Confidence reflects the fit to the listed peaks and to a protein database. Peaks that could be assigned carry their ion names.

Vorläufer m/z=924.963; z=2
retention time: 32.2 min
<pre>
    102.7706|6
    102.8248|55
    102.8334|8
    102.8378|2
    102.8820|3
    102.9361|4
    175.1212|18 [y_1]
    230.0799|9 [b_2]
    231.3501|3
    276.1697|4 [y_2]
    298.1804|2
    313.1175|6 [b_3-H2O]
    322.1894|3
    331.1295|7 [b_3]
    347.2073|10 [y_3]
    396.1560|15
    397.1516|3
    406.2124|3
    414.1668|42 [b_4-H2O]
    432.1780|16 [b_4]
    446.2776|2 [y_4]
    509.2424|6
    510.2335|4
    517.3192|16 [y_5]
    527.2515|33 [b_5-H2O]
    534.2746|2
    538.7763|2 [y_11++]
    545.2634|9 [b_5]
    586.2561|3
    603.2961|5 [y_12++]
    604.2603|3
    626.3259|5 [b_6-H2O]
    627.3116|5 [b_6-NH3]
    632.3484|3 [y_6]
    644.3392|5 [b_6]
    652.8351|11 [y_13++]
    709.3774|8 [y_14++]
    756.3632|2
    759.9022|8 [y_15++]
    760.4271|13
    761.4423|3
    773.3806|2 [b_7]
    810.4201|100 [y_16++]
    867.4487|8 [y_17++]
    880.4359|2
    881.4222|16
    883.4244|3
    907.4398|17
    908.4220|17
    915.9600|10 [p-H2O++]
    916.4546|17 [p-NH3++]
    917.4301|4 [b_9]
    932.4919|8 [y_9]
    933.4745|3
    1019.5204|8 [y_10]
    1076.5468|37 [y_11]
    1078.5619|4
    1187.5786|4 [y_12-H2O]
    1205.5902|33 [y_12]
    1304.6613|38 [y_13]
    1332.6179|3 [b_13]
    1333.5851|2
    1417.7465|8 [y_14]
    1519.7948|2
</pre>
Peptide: DNTTIVEGSGDKN[+0.9840]AVATR
Estimated probability: 99%
Other candidates: none
Elemental formula: C74H125N23O32; Calculated monoisotopic mass: 1847.8861 Da; Share of listed intensity explained: 70%; Bonds covered: 15 of 17; Stretches of unproven order: G10-K12

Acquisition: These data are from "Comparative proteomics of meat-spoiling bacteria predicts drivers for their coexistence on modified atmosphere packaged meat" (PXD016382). The sample: material: bacterial cells; medium: meat simulation medium; time: exponential growth phase. Proteins were proteolysed with trypsin. The mass spectrometer used was Q Exactive HF-X, with HCD as the fragmentation method.